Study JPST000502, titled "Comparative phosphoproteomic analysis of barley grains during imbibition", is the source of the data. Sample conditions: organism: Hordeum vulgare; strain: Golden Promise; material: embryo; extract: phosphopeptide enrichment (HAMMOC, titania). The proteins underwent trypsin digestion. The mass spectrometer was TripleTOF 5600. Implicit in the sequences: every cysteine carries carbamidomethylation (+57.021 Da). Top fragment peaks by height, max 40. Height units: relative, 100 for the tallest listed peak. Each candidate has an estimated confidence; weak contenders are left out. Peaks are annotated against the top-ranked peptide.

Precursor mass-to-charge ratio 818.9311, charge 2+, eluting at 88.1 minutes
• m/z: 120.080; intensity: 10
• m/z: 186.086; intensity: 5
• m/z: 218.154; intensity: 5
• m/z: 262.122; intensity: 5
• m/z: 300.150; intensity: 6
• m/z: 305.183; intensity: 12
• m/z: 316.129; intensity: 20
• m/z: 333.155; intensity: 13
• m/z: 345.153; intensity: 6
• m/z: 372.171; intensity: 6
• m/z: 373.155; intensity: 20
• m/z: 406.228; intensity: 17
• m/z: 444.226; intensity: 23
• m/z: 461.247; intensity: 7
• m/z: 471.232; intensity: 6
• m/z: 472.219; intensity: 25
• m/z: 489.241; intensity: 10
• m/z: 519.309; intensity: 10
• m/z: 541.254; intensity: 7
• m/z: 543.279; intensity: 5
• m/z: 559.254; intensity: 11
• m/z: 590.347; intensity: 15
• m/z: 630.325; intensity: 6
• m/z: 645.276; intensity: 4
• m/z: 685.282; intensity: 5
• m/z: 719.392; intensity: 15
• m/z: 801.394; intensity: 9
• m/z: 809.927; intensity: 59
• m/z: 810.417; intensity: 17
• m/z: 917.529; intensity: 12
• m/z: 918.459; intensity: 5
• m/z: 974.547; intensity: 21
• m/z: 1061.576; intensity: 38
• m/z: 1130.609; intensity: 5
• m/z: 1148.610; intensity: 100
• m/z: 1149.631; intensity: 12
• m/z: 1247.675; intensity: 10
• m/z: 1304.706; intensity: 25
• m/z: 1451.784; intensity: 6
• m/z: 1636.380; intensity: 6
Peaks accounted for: 305.183 y3, 406.228 y4, 519.309 y5, 590.347 y6, 719.392 y7, 917.529 y9, 974.547 y10, 1061.576 y11, 1148.610 y12, 1247.675 y13, 1304.706 y14, 1451.784 y15, 186.086 b2, 333.155 b3, 489.241 b5, 918.459 b10, 1130.609 y12-H2O, 316.129 b3-NH3, 372.171 b4-H2O, 373.155 b4-NH3, 471.232 b5-H2O, 472.219 b5-NH3, 559.254 b6-NH3, 801.394 b9-H2O, 461.247 a5, 809.927 precursor-H2O^2+, 810.417 precursor-NH3^2+, 120.080 F immonium
Shortlist: {"QGFGVSSGVVEAITSAK": "99%"}
Modifications: none
Molecular formula: C71H117N19O25
Precursor error: +0.5 ppm
Backbone bonds with an ion: 12 of 16